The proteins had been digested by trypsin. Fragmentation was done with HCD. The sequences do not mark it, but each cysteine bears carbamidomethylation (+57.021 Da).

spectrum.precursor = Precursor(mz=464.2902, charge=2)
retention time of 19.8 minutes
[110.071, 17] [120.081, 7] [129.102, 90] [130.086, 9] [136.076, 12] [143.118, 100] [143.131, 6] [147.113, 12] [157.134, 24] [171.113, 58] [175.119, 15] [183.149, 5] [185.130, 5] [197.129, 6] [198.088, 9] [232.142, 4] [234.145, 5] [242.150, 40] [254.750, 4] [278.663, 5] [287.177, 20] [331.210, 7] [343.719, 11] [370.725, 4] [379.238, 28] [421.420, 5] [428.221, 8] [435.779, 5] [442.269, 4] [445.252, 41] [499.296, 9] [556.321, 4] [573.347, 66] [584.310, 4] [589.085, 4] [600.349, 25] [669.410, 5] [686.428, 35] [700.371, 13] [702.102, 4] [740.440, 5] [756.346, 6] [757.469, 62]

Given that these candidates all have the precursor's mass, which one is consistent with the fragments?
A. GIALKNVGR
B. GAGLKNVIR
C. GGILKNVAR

GIALKNVGR, candidate A.

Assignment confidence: very strong
Marked peaks:
m/z 143.118: a2
m/z 157.134: internal IA-CO
m/z 171.113: b2
m/z 175.119: y1
m/z 185.130: internal IA
m/z 232.142: y2
m/z 242.150: b3
m/z 278.663: y5-NH3 2+
m/z 287.177: y5 2+
m/z 331.210: y3
m/z 343.719: y6 2+
m/z 370.725: y7-NH3 2+
m/z 379.238: y7 2+
m/z 428.221: y4-NH3
m/z 435.779: y8 2+
m/z 445.252: y4
m/z 556.321: y5-NH3
m/z 573.347: y5
m/z 669.410: y6-NH3
m/z 686.428: y6
m/z 740.440: y7-NH3
m/z 757.469: y7